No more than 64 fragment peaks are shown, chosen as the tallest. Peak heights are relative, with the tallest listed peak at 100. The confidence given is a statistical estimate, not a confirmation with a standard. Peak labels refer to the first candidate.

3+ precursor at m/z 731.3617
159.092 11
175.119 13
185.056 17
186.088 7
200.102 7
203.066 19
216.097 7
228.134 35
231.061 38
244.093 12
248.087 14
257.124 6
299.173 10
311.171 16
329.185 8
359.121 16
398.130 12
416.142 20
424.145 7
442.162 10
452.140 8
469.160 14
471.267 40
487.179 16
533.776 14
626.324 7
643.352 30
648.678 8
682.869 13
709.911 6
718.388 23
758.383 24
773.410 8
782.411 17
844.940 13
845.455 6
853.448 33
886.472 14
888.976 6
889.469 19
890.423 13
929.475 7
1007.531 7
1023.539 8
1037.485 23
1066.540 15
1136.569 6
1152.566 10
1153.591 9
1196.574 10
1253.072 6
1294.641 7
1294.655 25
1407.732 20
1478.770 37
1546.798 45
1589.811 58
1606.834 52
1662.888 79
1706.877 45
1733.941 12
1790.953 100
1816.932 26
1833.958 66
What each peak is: 175.119 = y1 | 186.088 = internal QG | 200.102 = internal QA | 203.066 = a2 | 216.097 = internal DQ-CO | 228.134 = internal VQ | 231.061 = b2 | 244.093 = internal DQ | 257.124 = internal QGA | 299.173 = internal AVQ | 359.121 = b3 | 398.130 = b4-H2O | 416.142 = b4 | 471.267 = y4 | 487.179 = b5 | 533.776 = y9^2 | 626.324 = y6-NH3 | 643.352 = y6 | 758.383 = y7 | 844.940 = y15-NH3^2 | 853.448 = y15^2 | 888.976 = y16^2 | 929.475 = y8 | 1066.540 = y9 | 1294.655 = y11 | 1407.732 = y12 | 1478.770 = y13 | 1589.811 = y14-NH3 | 1606.834 = y14 | 1816.932 = y17-NH3 | 1833.958 = y17
Best match: DDQGAVQAIVEHK[Carbamyl]DATPAQR
Conf.: fair, 75%
Could also be: another sequence or form (speculative, 25%)

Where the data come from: Origin (species): Pseudomonas aeruginosa BWHPSA046. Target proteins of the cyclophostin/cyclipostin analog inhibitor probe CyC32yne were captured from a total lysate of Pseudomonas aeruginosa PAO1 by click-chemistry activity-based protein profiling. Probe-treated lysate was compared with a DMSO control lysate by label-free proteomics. Sample details: strain: PAO1; material: total cell lysate; extract: streptavidin enrichment of desthiobiotin-clicked proteins. The digesting enzyme was trypsin. The instrument used was Q Exactive Plus. Fragment m/z values are singly charged equivalents where a charge could be assigned, and as recorded otherwise.